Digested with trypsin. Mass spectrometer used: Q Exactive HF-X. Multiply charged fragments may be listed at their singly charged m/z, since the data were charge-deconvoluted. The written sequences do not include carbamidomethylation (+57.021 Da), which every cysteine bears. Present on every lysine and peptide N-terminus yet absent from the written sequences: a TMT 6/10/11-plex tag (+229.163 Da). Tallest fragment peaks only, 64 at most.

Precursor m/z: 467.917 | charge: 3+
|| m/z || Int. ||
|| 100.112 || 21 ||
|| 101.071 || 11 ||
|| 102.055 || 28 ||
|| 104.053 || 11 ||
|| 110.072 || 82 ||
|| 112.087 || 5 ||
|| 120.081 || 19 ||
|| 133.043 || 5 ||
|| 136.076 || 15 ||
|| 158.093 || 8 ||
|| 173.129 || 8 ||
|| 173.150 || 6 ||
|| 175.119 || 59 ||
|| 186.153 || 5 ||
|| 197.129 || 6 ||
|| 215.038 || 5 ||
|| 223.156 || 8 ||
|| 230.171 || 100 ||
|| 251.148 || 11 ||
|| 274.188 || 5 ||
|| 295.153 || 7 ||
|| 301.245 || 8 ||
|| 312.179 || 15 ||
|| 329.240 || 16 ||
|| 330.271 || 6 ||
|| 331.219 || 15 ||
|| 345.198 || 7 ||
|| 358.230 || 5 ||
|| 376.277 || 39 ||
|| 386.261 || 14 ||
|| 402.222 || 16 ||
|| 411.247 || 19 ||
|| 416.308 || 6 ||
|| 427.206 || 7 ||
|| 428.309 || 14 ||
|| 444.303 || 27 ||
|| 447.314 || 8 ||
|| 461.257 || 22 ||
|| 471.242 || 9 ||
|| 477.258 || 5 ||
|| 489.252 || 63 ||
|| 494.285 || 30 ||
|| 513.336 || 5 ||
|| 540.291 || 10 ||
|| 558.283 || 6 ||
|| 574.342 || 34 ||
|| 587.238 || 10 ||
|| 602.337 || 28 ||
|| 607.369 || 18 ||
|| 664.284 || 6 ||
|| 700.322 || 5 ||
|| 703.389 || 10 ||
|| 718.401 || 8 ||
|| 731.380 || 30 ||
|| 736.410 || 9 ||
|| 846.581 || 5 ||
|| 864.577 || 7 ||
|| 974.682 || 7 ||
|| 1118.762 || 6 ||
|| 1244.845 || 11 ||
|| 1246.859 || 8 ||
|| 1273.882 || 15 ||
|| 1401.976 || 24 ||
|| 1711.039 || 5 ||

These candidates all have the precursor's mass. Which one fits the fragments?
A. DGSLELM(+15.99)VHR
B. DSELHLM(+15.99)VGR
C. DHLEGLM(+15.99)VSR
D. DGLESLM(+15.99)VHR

Option A.

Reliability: 99%
Marked peaks:
230.171 → cleaved tag
110.072 → imm(H)
489.252 → b3
175.119 → y1
574.342 → a4
494.285 → y4-CH4SO
731.380 → b5
602.337 → b4
102.055 → imm(E)
461.257 → a3
411.247 → y3
607.369 → y5-CH4SO
402.222 → b2
312.179 → y2
104.053 → imm(M)
703.389 → a5
471.242 → b3-H2O
736.410 → y6-CH4SO
158.093 → y1-NH3
295.153 → y2-NH3
345.198 → b1
558.283 → y4
112.087 → imm(R-NH3)